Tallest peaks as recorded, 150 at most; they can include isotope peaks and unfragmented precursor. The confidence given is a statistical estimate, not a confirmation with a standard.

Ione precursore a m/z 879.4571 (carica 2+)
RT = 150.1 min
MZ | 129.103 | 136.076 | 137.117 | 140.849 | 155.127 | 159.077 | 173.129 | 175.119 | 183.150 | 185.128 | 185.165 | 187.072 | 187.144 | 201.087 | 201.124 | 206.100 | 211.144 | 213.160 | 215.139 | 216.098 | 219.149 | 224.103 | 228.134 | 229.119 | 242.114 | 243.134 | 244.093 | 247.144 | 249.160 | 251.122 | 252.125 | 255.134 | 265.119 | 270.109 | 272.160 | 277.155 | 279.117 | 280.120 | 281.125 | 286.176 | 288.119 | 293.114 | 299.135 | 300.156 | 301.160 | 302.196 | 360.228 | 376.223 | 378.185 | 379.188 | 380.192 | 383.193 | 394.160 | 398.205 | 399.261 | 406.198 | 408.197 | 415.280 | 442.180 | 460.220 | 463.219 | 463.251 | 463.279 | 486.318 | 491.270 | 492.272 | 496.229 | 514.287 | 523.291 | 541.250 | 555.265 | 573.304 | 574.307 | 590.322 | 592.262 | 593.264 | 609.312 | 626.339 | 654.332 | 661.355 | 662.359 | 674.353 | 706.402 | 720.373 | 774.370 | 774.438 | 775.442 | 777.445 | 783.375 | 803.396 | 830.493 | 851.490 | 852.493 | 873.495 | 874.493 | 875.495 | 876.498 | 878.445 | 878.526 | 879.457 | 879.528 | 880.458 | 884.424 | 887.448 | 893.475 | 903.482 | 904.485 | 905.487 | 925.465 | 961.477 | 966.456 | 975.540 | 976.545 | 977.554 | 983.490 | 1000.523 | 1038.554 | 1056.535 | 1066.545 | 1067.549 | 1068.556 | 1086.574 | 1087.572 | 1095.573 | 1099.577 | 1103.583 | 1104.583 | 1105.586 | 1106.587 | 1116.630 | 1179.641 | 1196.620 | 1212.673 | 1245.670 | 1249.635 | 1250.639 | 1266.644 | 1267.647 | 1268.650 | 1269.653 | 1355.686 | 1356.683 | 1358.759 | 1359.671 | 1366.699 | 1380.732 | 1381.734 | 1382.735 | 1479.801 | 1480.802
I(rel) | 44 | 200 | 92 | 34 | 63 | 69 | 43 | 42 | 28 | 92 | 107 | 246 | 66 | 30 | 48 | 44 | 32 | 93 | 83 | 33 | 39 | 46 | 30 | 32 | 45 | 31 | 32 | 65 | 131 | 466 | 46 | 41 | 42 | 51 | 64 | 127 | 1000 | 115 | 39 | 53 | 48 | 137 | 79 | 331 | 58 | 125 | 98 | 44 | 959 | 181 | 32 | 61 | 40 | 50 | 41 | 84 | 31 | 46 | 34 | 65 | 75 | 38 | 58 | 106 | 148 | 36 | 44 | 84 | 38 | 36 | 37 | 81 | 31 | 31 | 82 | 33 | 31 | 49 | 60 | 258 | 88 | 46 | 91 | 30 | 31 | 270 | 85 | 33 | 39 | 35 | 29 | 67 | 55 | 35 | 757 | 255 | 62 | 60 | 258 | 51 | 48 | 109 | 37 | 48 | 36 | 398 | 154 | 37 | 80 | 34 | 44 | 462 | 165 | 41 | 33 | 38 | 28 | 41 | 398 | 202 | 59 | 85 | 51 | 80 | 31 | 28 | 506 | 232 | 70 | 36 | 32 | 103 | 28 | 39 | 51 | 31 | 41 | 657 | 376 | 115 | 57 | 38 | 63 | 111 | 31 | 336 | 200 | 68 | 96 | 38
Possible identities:
- MFVLYETPAGYAIFK(+8.01), firm
Modifications: a heavy SILAC label on K15
Calculated monoisotopic mass: 1756.8990 Da
Intensity explained: 61%
Cleavages seen: 12 of 14
Order taken from the database: M1-F2, G10-Y11
Fragment matches:
| m/z | ion |
|---|---|
| 279.12 | b2 |
| 378.19 | b3 |
| 874.49 | y8 |
| 1267.65 | y11 |
| 1104.58 | y10 |
| 251.12 | a2 |
| 975.54 | y9 |
| 1268.65 | y11 13C |
| 1380.73 | y12 |
| 875.50 | y8 13C |
| 1105.59 | y10 13C |
| 136.08 | immonium Y |
| 1381.73 | y12 13C |
| 379.19 | b3 13C |
| 976.55 | y9 13C |
| 491.27 | b4 |
| 293.11 | int. YE |
| 249.16 | int. LY-CO |
| 277.16 | int. LY |
| 302.20 | y2 |
| 280.12 | b2 13C |
| 1269.65 | y11 13C2 |
| 185.17 | int. VL-CO |
| 486.32 | y4 |
| 360.23 | int. FVL |
| 1479.80 | y13 |
| 213.16 | int. VL |
| 137.12 | y1-H2O |
| 185.13 | int. AI |
| 706.40 | y6 |
| 1086.57 | y10-H2O |
| 406.20 | int. LYE |
| 573.30 | int. PAGYAI |
| 1106.59 | y10 13C2 |
| 1382.74 | y12 13C2 |
| 460.22 | int. PAGYA |
| 247.14 | int. FV |
| 155.13 | y1 |
| 876.50 | y8 13C2 |
| 654.33 | b5 |
| 1087.57 | y10-H2O 13C |
| 1249.64 | y11-H2O |
| 879.46 | p²⁺ |
| 626.34 | a5 |
| 415.28 | y3 |
| 252.13 | a2 13C |
| 376.22 | int. VLY |
| 265.12 | int. YE-CO |
| 977.55 | y9 13C2 |
| 394.16 | int. YET |
| 219.15 | int. FV-CO |
| 783.38 | b6 |
| 281.13 | b2 13C2 |
| 523.29 | int. FVLY |
| 1480.80 | y13 13C |
| 884.42 | b7 |
| 492.27 | b4 13C |
| 777.45 | y7 |
| 380.19 | b3 13C2 |
| 574.31 | int. PAGYAI 13C |
| 1250.64 | y11-H2O 13C |

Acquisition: The sample analysed here came from Drosophila melanogaster. Conditions of this sample: strain: S2R+; material: cells; silac mix: Hakai knockdown (heavy) vs lacZ control knockdown (light), forward. Digestion protease: trypsin. The measurements used Q Exactive Plus as the mass spectrometer and HCD for fragmentation.